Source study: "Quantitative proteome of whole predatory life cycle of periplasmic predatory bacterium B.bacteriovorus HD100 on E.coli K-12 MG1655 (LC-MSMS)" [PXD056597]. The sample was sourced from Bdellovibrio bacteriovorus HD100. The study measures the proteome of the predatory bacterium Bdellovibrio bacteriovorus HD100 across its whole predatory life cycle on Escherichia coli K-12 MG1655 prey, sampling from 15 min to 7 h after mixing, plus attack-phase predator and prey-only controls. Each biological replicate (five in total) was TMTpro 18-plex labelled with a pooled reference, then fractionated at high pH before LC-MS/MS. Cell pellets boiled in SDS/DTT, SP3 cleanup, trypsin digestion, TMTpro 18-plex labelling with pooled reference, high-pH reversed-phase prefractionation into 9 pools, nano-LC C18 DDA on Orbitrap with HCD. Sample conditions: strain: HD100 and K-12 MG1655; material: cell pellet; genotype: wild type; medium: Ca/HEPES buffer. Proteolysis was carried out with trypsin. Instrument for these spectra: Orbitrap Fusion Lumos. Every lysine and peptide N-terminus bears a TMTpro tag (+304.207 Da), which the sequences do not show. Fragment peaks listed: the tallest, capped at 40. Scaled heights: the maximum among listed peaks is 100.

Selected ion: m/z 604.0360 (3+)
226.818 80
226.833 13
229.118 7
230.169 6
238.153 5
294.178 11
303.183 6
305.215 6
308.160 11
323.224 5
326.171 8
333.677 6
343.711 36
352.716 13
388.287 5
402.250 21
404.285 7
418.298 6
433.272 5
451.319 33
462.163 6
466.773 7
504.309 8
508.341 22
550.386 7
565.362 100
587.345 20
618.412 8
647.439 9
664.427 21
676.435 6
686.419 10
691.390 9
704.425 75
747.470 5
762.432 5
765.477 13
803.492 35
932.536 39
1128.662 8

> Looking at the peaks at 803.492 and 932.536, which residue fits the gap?
It works out to 129.044, which fits glutamate (E) (residue mass 129.043).

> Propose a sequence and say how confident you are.
* QATVVELTVGGK (0.99)

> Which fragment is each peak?
int. VE at 229.12, cleaved tag at 305.22, b1 at 433.27, y1 at 451.32, b2 at 504.31, y2 at 508.34, y3 at 565.36, b3-H2O at 587.35, y4 at 664.43, b4-H2O at 686.42, b4 at 704.43, y5-H2O at 747.47, y5 at 765.48, b5 at 803.49, b6 at 932.54, b8-H2O at 1128.66

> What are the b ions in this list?
b1, b2, b4, b5 and b6.

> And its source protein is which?
Molybdopterin oxidoreductase, iron-sulfur binding subunit (hmoA, Q6MML9), residues 656 to 667.

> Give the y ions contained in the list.
y1, y2, y3, y4 and y5.

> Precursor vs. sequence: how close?
Error +0.3 ppm vs. calculated m/z 604.0358.